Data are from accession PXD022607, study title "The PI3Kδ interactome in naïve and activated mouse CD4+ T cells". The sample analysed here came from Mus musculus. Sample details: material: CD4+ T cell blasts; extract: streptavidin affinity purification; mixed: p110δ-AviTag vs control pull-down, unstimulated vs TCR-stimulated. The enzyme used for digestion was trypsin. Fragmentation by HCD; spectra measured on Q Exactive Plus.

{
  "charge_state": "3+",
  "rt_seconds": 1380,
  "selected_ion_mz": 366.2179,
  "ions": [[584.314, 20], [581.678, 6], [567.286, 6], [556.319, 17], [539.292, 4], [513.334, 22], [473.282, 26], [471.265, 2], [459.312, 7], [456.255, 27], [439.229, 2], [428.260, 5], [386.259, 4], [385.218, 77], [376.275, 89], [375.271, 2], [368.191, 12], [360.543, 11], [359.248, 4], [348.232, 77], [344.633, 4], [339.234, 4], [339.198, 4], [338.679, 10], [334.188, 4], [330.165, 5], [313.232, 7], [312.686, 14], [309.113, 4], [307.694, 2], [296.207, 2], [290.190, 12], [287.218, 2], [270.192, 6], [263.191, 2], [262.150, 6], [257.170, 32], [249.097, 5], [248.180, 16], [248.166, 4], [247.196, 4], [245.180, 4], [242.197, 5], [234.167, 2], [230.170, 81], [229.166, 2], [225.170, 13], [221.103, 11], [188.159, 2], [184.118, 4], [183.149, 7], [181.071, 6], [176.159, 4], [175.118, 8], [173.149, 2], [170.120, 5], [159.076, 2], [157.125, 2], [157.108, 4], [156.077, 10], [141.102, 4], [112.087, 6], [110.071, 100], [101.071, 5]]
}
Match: RIDAQHK[TMT6plex]
P(correct): 95%
Could also be: none
Modified residues: a TMT 6/10/11-plex tag on K7 | Formula: C44[13C]4H82N15[15N]O13 | Monoisotopic mass: 1095.6352 Da | Mass error: -3.0 ppm | Intensity explained: 63% | Backbone bonds with an ion: 5 of 6 | From protein: Propionyl-CoA carboxylase beta chain, mitochondrial (Pccb, Q99MN9) | Residues: 56-62 | Species: Mus musculus | Order taken from the database: R1-I2
Peak identities: 110.071: imm(H), 376.275: y1, 230.170: tag ion, 385.218: b3, 257.170: y2 2+, 456.255: b4, 513.334: y2, 584.314: b5, 556.319: a5, 312.686: y3-NH3 2+, 368.191: b3-NH3, 360.543: precursor-NH3 3+, 112.087: imm(R-NH3), 270.192: b2, 567.286: b5-NH3, 101.071: imm(Q), 242.197: a2, 428.260: a4, 359.248: y1-NH3, 439.229: b4-NH3